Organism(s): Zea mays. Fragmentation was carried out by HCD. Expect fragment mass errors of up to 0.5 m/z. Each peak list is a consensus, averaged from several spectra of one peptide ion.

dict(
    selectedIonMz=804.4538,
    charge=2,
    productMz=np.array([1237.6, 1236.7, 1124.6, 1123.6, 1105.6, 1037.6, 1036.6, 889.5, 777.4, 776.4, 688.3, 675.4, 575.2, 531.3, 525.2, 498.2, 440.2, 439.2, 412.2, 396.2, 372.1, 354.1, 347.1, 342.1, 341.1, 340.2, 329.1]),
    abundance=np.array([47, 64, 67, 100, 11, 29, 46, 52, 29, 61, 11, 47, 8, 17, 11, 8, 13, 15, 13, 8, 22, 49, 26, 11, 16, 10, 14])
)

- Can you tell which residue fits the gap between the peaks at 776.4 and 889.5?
  Peak-to-peak difference 113.1; matches leucine or isoleucine (L/I), residue mass 113.1.

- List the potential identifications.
  GAGSVLSFLTGSLALSK
Probability correct: 99%

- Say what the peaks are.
  329.1: y3-H2O+, 347.1: y3+, 354.1: b5-H2O+, 372.1: b5+, 531.3: y5+, 675.4: y7+, 776.4: y8+, 777.4: y8+ isotope, 889.5: y9+, 1036.6: y10+, 1037.6: y10+ isotope, 1105.6: y11-H2O+, 1123.6: y11+, 1124.6: y11+ isotope, 1236.7: y12+, 1237.6: y12+ isotope

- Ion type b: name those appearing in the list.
  b5.

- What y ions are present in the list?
  y3, y5, y7, y8, y9, y10, y11 and y12.

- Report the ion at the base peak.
  The ion y11+ gives the peak at m/z 1123.6; it corresponds to the last 11 residues (SFLTGSLALSK), charge 1+.